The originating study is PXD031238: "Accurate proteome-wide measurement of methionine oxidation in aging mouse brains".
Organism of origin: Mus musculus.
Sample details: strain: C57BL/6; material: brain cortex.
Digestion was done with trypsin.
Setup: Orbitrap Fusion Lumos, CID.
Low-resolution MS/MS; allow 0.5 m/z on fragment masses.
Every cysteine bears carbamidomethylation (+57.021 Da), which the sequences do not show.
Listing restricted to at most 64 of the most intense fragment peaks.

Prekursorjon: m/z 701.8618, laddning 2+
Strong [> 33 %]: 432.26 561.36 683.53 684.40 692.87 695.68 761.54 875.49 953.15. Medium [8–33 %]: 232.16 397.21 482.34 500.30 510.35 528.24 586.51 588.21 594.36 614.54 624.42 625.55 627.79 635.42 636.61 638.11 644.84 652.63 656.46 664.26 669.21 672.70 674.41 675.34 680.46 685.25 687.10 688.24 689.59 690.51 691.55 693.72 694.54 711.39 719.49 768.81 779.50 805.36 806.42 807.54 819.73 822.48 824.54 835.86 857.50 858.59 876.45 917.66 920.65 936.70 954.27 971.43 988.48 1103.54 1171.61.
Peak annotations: 232.16 [y2], 432.26 [y4], 561.36 [y5], 674.41 [y6], 761.54 [y7], 875.49 [y8], 988.48 [y9], 1103.54 [y10], 528.24 [b5], 971.43 [b9], 1171.61 [b11], 857.50 [y8-H2O], 397.21 [b4-H2O], 510.35 [b5-H2O], 624.42 [b6-H2O], 711.39 [b7-H2O], 500.30 [a5], 692.87 [precursor-H2O 2+], 876.45 [y8 13C]
Proposed sequence: EGLDINSLESLGR (firm)
Mods: none | Theoretical neutral mass: 1401.7100 Da | Share of listed intensity explained: 41% | Bond coverage: 8 of 12 | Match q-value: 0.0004 | From protein: Calsyntenin-2 (Clstn2, Q9ER65) | Protein positions: 545-557 | Protein's organism: Mus musculus | Stretches of unproven order: E1-L3, S10-L11, G12-R13